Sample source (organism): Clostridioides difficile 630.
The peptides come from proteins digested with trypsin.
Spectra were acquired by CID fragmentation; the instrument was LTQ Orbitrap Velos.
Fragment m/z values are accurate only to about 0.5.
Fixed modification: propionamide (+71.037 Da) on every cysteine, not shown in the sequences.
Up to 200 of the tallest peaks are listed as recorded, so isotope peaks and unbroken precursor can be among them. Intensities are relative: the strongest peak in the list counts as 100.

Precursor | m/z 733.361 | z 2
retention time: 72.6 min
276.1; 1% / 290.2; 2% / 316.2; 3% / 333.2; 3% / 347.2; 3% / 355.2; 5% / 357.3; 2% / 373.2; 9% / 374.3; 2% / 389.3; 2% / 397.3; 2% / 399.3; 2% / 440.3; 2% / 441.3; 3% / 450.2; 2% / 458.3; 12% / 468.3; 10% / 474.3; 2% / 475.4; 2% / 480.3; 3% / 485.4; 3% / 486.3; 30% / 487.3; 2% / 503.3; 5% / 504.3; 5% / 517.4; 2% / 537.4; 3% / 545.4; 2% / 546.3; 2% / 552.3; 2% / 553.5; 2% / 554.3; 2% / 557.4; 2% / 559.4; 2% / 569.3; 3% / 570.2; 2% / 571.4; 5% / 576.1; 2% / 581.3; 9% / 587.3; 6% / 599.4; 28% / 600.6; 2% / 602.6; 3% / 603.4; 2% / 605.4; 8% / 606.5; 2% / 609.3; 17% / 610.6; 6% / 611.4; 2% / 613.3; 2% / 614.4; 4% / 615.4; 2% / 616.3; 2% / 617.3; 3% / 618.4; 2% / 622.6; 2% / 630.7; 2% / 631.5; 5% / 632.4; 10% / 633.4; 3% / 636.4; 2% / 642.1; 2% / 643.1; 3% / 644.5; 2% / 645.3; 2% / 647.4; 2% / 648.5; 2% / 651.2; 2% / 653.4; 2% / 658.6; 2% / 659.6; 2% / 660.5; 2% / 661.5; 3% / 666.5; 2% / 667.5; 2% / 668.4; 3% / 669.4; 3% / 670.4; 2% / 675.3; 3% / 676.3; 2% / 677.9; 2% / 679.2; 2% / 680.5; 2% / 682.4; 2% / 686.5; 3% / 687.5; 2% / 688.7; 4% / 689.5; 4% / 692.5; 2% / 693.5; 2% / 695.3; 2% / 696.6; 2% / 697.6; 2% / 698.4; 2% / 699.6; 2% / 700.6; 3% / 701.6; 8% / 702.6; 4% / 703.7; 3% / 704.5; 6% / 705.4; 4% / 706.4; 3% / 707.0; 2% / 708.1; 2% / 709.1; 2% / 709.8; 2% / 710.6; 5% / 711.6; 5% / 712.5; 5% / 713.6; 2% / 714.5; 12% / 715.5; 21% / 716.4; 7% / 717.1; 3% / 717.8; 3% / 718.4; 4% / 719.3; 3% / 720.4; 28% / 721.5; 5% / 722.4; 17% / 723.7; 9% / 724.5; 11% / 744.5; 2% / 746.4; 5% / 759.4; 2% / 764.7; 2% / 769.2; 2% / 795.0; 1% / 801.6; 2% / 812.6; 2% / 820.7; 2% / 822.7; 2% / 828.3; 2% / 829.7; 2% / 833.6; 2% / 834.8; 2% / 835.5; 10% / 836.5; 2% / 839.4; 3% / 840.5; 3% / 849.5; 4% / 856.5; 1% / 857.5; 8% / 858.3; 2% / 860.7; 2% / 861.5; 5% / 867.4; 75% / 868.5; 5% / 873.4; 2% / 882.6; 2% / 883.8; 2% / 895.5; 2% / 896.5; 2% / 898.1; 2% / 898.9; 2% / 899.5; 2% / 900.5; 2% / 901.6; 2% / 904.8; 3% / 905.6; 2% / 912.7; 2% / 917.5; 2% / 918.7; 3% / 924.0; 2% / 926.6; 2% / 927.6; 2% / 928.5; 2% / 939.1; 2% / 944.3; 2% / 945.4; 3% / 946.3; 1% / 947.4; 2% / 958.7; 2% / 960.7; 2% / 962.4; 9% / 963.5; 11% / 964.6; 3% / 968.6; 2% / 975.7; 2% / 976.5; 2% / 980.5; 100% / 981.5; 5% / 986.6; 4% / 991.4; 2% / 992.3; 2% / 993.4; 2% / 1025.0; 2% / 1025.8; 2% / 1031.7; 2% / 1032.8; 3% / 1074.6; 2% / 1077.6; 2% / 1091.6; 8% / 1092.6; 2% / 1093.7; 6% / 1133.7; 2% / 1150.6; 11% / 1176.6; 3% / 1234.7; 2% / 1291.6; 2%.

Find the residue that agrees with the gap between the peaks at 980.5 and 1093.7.
gap=113.2; residue=leucine or isoleucine (L/I); residue mass=113.1

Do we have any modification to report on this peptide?
No, none to report.

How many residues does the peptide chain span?
Number of residues: 13.

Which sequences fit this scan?
SDLGIIFDTDVDR, probability 0.99

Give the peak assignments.
y2 = 290.2, b3 = 316.2, b4-H2O = 355.2, b4 = 373.2, b4 isotope = 374.3, a5 = 458.3, b5-H2O = 468.3, b5 = 486.3, y4 = 504.3, b6-H2O = 581.3, y5-H2O = 587.3, b6 = 599.4, y5 = 605.4, y5 isotope = 606.5, y11++ = 632.4, y6 = 720.4, y6 isotope = 721.5, parent-H2O++ = 724.5, b7 = 746.4, b8 = 861.5, y7 = 867.4, y7 isotope = 868.5, b9 = 962.4, y8-NH3 = 963.5, y8-NH3 isotope = 964.6, y8 = 980.5, y8 isotope = 981.5, y9 = 1093.7, y10 = 1150.6, b11 = 1176.6, b12 = 1291.6

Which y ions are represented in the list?
y2, y4, y5, y6, y7, y8, y9, y10 and y11.

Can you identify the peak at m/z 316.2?
You are looking at b3 at m/z 316.2, which corresponds to the first 3 residues (SDL), charge 1+.

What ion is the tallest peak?
mz=980.5; ion=y8; description=the last 8 residues (IFDTDVDR), charge 1+